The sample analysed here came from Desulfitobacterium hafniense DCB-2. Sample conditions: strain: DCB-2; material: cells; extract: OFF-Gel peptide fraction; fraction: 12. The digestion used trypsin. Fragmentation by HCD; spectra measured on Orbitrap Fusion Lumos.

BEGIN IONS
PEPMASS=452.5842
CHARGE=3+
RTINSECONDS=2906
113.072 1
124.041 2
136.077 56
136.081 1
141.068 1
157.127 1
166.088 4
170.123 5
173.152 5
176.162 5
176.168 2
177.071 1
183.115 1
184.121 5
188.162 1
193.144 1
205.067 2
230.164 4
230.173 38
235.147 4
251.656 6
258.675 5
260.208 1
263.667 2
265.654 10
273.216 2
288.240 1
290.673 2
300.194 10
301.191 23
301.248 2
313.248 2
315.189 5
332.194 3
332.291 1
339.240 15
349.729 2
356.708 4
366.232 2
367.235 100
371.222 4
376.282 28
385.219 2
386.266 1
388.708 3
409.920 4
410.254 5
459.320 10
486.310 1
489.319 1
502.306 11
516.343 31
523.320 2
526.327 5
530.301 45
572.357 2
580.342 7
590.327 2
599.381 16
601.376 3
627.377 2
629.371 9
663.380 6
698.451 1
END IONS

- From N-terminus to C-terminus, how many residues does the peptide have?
  It has 7 residues.

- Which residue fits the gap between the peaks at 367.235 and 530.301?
  The residue mass of tyrosine (Y) is 163.063, which matches the gap of 163.066.

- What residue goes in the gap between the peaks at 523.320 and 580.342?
  Spacing 57.022 -> glycine (G), residue mass 57.021.

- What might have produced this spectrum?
  [TMT6plex]-HYVM[Oxidation]GM[Oxidation]K[TMT6plex]
Assignment confidence: confident, 99%

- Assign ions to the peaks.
  376.282 -> y1+ +K[TMT6plex] | 523.320 -> y2+ +M[Oxidation] | 580.342 -> y3+ +G | 290.673 -> y3++ | 367.235 -> b1+ +[TMT6plex]-H | 184.121 -> b1++ | 530.301 -> b2+ +Y | 265.654 -> b2++ | 629.371 -> b3+ +V | 315.189 -> b3++ | 388.708 -> b4++ +M[Oxidation] | 459.320 -> y2-CH4SO+ | 516.343 -> y3-CH4SO+ | 258.675 -> y3-CH4SO++ | 663.380 -> y4-CH4SO+ | 339.240 -> a1+ | 502.306 -> a2+ | 601.376 -> a3+ | 177.071 -> int M[Oxidation]G-CO | 205.067 -> int M[Oxidation]G | 136.077 -> immonium Y | 230.173 -> cleaved tag

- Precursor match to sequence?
  Calculation gives m/z 452.5787, hence an error of +12.1 ppm.

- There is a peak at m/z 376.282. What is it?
  m/z 376.282 is y1+: the last residue (K), charge 1+.

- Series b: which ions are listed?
  b1, b2, b3 and b4.

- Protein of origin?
  FAD linked oxidase domain protein (Dhaf_4518, B8FWM1), residues 163 to 169.